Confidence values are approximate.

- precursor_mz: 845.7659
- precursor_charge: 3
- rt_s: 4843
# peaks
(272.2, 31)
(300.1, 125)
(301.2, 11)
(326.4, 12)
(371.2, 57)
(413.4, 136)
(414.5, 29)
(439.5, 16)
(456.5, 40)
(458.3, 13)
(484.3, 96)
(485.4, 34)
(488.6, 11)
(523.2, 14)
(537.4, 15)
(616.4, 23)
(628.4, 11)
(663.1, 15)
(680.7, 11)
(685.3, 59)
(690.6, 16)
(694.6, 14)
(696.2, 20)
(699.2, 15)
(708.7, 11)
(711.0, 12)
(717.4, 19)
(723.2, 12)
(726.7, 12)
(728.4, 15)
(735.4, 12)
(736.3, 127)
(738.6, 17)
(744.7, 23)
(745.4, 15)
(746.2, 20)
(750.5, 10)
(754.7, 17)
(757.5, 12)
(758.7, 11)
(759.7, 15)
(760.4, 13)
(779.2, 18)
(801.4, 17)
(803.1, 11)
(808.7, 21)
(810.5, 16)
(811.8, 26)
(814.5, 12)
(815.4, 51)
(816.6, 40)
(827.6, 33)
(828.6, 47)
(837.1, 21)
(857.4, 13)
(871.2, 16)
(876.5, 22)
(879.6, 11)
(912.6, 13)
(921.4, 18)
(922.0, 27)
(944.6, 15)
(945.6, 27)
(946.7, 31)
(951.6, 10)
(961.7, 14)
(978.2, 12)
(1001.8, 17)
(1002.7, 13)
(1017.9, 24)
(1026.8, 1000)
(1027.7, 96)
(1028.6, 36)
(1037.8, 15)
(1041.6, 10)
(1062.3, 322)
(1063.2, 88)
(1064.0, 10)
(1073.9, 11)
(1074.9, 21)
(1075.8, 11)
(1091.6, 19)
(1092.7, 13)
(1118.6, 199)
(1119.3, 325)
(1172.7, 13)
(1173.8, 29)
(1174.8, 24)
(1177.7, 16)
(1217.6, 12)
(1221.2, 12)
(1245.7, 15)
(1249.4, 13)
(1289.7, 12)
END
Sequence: IWLAPLTNTQSHPDGTLSDAELR (0.99)
Precursor error: -0.3 ppm | Matched intensity: 48% | From protein: Oxidoreductase, FAD/FMN-binding (MXAN_3389, Q1D6Y7) | Location: 20-42 | Organism: Myxococcus xanthus | Order not fixed by the main ion series: I1-W2, P5-R23
Peak identities: 272.2 is a2+, 300.1 is b2+, 413.4 is b3+, 414.5 is b3+ 13C, 484.3 is b4+, 485.4 is b4+ 13C, 746.2 is y21+++, 1026.8 is y19++, 1062.3 is y20++, 1118.6 is y21++

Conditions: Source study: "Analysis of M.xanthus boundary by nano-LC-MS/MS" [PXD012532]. Species: Myxococcus xanthus DK 1622. Conditions of this sample: strain: DK1622; material: colony cells from interaction zone; medium: CTT agar (1.5%); pairing: wild type with wild type (non-boundary); genotype: wild type. enzyme=trypsin. Spectra were acquired by CID fragmentation; the instrument was LTQ Orbitrap Velos. Fragment tolerance: 0.5 m/z.